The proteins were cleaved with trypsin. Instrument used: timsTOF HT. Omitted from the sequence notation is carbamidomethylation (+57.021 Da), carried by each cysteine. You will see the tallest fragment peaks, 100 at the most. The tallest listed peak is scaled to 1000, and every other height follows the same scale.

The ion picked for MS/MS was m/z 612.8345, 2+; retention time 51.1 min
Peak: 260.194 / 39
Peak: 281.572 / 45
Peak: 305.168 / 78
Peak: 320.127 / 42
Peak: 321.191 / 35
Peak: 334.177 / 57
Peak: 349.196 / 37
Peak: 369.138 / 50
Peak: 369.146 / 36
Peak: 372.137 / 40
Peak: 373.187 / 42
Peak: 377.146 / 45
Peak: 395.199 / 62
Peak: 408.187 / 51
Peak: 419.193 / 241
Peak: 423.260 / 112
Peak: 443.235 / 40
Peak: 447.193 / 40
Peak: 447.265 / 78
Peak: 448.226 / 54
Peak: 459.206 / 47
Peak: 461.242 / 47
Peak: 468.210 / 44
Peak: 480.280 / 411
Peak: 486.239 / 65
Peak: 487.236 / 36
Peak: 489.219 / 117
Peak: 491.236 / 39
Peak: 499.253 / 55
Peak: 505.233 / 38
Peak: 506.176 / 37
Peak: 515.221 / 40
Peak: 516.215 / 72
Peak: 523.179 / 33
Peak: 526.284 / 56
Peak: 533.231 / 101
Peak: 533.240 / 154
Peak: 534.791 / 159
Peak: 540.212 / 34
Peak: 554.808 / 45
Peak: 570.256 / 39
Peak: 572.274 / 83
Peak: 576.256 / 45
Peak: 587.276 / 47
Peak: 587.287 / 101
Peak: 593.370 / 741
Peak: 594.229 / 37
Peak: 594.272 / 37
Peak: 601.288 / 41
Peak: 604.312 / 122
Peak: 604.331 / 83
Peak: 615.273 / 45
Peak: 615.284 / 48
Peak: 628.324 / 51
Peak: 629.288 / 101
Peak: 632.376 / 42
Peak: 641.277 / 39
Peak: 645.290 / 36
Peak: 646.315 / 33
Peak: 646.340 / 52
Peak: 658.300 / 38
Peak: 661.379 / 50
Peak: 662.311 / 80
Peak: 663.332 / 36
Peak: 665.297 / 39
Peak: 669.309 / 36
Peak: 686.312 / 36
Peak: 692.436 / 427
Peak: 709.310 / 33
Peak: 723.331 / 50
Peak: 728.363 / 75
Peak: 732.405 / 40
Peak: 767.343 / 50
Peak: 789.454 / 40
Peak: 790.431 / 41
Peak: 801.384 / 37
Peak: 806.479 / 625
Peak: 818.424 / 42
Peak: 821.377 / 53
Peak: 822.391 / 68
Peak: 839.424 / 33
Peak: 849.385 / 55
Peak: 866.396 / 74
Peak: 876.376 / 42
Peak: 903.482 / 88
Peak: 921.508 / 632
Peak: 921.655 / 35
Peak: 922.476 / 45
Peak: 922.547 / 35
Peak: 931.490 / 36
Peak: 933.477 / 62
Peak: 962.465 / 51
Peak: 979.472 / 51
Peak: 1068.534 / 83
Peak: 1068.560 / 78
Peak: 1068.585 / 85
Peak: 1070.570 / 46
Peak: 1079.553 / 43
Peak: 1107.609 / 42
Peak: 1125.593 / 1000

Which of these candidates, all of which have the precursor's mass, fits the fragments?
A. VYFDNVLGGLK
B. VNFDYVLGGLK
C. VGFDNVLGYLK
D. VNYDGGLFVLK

Candidate C: VGFDNVLGYLK. The b and y ion matches total 2 for A, 2 for B, 12 for C and 3 for D.

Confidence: confident, 99%
Interpreted peaks:
260.19 y2
334.18 internal-LGY
377.15 internal-FDN
419.19 b4
423.26 y3
480.28 y4
515.22 b5-H2O
516.22 b5-NH3
526.28 y9-NH3++
533.23 b5
534.79 y9++
593.37 y5
604.31 precursor-NH3++
615.27 b6-NH3
692.44 y6
728.36 b7-NH3
789.45 y7-NH3
806.48 y7
903.48 y8-H2O
921.51 y8
1068.56 y9
1125.59 y10